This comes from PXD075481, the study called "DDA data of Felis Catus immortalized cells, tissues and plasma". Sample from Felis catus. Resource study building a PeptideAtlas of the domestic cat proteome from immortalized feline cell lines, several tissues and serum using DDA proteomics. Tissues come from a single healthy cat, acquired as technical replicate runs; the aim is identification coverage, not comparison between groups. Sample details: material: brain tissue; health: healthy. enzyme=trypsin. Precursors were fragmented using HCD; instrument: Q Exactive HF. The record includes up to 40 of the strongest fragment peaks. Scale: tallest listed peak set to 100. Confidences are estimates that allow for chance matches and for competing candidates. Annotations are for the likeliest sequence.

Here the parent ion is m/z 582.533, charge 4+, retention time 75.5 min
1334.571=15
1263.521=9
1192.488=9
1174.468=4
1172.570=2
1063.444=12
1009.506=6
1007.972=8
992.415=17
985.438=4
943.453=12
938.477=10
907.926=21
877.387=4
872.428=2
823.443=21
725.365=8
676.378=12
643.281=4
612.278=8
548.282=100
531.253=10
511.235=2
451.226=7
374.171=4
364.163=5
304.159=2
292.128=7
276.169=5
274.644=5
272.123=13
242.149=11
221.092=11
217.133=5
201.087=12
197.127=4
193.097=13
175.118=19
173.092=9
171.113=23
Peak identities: {"175.12": "y1", "304.16": "y2", "451.23": "y3", "548.28": "y4", "274.64": "y4(2+)", "676.38": "y5", "823.44": "y6", "938.48": "y7", "1009.51": "y8", "1172.57": "y9", "907.93": "y14(2+)", "943.45": "y15(2+)", "1007.97": "y16(2+)", "171.11": "b2", "242.15": "b3", "531.25": "y4-17", "173.09": "int(AE-28)", "201.09": "int(AE)", "272.12": "int(AAE)", "276.17": "int(FK)", "374.17": "int(PFE)", "643.28": "int(PMREE)"}
Matches: {"GIAAEAPMREEYADFKPFER": "confident"}
Modified residues: none | Molecular formula: C104H155N27O32S | Monoisotopic mass: 2326.1052 Da | Intensity explained: 69% | Bonds covered: 14 of 19 | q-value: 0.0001 | From protein: Reticulon (RTN4, A0ABI7VS56) | Residues whose order the peaks leave open: G1-I2, P7-E11